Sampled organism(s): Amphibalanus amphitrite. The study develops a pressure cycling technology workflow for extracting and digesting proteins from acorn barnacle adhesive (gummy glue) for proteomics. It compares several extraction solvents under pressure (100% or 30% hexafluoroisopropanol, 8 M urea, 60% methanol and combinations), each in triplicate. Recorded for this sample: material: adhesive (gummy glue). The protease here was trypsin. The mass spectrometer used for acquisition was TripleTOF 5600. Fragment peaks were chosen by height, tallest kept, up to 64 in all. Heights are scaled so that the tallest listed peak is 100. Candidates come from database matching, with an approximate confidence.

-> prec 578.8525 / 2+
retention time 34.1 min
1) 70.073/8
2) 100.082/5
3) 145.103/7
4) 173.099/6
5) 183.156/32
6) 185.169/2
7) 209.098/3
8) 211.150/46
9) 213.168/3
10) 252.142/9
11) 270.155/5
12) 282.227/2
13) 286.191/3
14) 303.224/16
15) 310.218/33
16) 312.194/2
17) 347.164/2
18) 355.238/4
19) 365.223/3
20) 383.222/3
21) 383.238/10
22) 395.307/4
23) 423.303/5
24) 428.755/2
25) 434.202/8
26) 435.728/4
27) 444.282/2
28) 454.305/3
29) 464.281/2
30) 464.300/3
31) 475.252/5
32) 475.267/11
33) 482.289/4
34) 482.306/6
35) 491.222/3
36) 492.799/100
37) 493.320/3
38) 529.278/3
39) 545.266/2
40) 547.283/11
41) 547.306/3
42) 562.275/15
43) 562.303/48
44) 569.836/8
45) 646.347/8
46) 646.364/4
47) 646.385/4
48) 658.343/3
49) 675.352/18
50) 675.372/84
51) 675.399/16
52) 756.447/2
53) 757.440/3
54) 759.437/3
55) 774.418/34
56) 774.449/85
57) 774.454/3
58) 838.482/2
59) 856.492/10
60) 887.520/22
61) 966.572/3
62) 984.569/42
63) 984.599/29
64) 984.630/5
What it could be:
1) ATPLVISGDRK, probability 0.99
Mods: none
Chemical formula: C50H89N15O16
Calculated monoisotopic mass: 1155.6612 Da
Precursor mass error: +25.3 ppm
Intensity explained: 62%
Cleavages seen: 7 of 10
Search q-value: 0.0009
Residues the ladder does not order: A1-T2, G8-D9, R10-K11
Identified fragments:
  303.224 y2+
  475.267 y4+
  562.303 y5+
  675.372 y6+
  774.449 y7+
  887.520 y8+
  444.282 y8++
  984.569 y9+
  492.799 y9++
  173.099 b2+
  270.155 b3+
  383.222 b4+
  482.289 b5+
  286.191 y2-NH3+
  545.266 y5-NH3+
  658.343 y6-NH3+
  756.447 y7-H2O+
  757.440 y7-NH3+
  966.572 y9-H2O+
  252.142 b3-H2O+
  365.223 b4-H2O+
  464.281 b5-H2O+
  145.103 a2+
  355.238 a4+
  454.305 a5+
  569.836 parent-H2O++
  310.218 PLV internal
  312.194 TPL internal
  423.303 PLVI internal